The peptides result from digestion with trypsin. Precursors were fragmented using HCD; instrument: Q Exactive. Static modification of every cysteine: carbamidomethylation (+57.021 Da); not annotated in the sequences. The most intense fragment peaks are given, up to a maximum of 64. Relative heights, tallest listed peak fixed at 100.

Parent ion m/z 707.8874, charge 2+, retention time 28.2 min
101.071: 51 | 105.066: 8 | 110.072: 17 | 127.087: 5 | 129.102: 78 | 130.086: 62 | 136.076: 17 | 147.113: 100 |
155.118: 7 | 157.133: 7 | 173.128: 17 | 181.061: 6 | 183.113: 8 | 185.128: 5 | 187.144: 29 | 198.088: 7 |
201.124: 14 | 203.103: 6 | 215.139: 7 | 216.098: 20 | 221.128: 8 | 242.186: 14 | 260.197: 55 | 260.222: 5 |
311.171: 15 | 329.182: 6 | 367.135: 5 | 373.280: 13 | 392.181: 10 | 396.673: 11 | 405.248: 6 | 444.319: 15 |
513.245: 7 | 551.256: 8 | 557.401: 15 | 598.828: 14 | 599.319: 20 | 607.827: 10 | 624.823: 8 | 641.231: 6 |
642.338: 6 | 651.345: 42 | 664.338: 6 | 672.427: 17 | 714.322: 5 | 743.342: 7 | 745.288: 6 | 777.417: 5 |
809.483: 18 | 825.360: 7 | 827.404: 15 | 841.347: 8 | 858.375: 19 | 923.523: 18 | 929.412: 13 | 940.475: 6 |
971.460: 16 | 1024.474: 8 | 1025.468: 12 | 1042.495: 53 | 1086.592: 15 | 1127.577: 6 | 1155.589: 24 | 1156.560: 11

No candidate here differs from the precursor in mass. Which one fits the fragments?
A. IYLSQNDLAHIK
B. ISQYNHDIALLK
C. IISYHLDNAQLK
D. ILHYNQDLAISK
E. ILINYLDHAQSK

B. Matched b and y fragment ions: 4 for A, 19 for B, 4 for C, 2 for D and 2 for E.

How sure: very strong
Peak identities: y1 147.113; y2 260.197; y3 373.280; y4 444.319; y5 557.401; y6 672.427; y7 809.483; y7(2+) 405.248; y8 923.523; y9 1086.592; y10(2+) 607.827; y11(2+) 651.345; b2 201.124; b3 329.182; b6 743.342; b7 858.375; b8 971.460; b9 1042.495; b10 1155.589; y1-18 129.102; y1-17 130.086; y2-18 242.186; y10-18(2+) 598.828; y10-17(2+) 599.319; y11-18(2+) 642.338; b2-18 183.113; b3-18 311.171; b7-17 841.347; b9-18 1024.474; b9-17 1025.468; b9-17(2+) 513.245; a2 173.128; a10 1127.577; internal-IA-28 157.133; internal-IA 185.128; internal-SQ-18 198.088; internal-SQ 216.098; internal-NHD 367.135; imm. Q 101.071; imm. H 110.072; imm. Y 136.076